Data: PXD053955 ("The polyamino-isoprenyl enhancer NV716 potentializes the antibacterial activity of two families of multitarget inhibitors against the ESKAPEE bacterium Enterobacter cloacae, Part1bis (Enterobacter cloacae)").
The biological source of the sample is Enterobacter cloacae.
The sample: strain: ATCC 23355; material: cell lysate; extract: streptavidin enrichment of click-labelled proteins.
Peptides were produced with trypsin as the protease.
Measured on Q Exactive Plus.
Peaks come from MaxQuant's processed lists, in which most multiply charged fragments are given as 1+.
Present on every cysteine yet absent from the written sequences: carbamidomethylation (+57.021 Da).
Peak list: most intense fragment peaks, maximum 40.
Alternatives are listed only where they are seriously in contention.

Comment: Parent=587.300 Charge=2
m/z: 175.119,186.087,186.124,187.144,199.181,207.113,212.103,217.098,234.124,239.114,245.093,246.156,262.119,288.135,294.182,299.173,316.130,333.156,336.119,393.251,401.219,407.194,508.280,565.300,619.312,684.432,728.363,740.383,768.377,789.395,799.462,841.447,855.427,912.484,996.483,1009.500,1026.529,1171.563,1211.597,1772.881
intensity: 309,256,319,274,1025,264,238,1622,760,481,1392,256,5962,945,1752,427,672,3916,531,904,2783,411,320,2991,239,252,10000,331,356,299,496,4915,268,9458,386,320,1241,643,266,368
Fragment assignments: 294.182 -> y2, 393.251 -> y3, 508.280 -> y4, 565.300 -> y5, 728.363 -> y6, 841.447 -> y7, 912.484 -> y8, 1026.529 -> y9, 262.119 -> b2, 333.156 -> b3, 1009.500 -> y9-NH3, 245.093 -> b2-NH3, 316.130 -> b3-NH3, 234.124 -> a2, 186.087 -> int. NA, 299.173 -> int. NAL, 336.119 -> int. YGD
ID: FNALYGDVFK
Reliability: moderate
Other possibilities: FNAIYGDVFK, very low
Mass alone cannot separate the I and L versions.